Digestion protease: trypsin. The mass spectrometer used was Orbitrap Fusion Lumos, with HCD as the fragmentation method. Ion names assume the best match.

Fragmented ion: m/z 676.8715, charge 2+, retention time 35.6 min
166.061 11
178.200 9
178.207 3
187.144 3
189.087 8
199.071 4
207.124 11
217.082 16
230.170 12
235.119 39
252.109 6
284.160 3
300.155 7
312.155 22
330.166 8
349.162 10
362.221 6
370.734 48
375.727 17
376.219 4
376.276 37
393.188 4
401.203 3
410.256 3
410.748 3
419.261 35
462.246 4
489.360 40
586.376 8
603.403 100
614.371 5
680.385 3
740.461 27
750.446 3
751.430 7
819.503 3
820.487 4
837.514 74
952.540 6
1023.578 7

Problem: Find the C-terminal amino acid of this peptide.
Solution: Lysine (K).

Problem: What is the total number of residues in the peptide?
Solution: Peptide length = 10 residues.

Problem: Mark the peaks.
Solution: a2 at 189.087 | b2-H2O at 199.071 | int(PH-CO) at 207.124 | b2 at 217.082 | cleaved tag at 230.170 | int(PH) at 235.119 | int(HN) at 252.109 | int(IAD) at 300.155 | b3-H2O at 312.155 | b3 at 330.166 | int(PHN) at 349.162 | y1 at 376.276 | b4 at 401.203 | y5-NH3²⁺ at 410.748 | y5²⁺ at 419.261 | int(PHNL) at 462.246 | y2 at 489.360 | y3-NH3 at 586.376 | y3 at 603.403 | y4 at 740.461 | y5-NH3 at 820.487 | y5 at 837.514 | y6 at 952.540 | y7 at 1023.578

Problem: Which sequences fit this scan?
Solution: DTIADPHNLK[TMT6plex]
Confidence: 0.99

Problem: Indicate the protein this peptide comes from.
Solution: Oxaloacetate tautomerase Fahd2a, mitochondrial (Fahd2a, Q3TC72), residues 224 to 233.